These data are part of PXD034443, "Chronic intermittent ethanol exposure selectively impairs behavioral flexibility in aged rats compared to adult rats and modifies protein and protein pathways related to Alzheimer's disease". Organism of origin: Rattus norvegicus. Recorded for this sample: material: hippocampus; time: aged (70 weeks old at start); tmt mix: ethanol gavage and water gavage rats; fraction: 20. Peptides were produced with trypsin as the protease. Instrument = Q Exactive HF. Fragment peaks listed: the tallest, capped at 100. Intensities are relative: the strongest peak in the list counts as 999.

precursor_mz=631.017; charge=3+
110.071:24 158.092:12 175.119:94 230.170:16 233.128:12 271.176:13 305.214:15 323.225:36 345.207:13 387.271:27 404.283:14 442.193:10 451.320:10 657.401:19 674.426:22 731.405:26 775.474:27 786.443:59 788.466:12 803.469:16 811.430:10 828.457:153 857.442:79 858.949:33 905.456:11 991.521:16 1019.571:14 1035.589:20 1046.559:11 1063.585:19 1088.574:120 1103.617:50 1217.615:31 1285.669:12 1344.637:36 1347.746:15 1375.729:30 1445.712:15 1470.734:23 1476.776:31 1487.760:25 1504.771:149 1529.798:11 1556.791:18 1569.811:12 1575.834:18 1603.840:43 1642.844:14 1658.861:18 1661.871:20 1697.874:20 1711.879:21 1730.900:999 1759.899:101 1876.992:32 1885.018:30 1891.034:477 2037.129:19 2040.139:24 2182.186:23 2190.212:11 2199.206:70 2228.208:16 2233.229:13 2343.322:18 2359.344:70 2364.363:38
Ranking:
1. [TMTpro]-VGGREPYPGSAEVIR - firm
PTMs: a TMTpro tag on the N-terminus; Bond coverage: 10 of 14; Organism: Rattus norvegicus; Neutral mass: 1890.029 Da; Residues the ladder does not order: G2-R4, G9-A11
Ions assigned: 158.092 y1-NH3, 175.119 y1, 271.176 y2-NH3, 305.214 whole tag, 387.271 y3, 404.283 b1, 442.193 internal PGSAE, 657.401 b4-NH3, 674.426 b4, 731.405 y7, 775.474 a5, 786.443 b5-NH3, 803.469 b5, 811.430 y8-NH3, 828.457 y8, 991.521 y9, 1035.589 a7, 1046.559 b7-NH3, 1063.585 b7, 1088.574 y10, 1217.615 y11, 1375.729 b11, 1470.734 y14-NH3, 1476.776 a12, 1487.760 y14, 1504.771 b12, 1603.840 b13, 1891.034 p